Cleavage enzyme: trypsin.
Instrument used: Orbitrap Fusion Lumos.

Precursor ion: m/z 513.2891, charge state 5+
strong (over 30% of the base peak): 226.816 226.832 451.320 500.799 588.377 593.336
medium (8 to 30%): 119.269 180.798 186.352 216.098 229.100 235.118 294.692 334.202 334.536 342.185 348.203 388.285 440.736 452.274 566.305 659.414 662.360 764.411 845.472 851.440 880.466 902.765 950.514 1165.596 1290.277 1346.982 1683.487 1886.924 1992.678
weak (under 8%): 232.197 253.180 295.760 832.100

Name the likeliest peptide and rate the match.
1. TNVPHIFAIGDIVGQPMLAHK[TMTpro], probability 0.99

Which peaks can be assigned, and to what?
500.799: y6++, 588.377: y2, 451.320: y1, 593.336: y8++, 659.414: y3, 880.466: b8, 1165.596: b11, 229.100: internal-PM, 216.098: b2, 294.692: y2++, 452.274: y5++, 342.185: internal-PML, 235.118: internal-PH, 566.305: internal-PHIFA, 348.203: internal-PHI, 334.536: y6+++ isotope, 334.202: y6+++, 440.736: b8++, 662.360: b6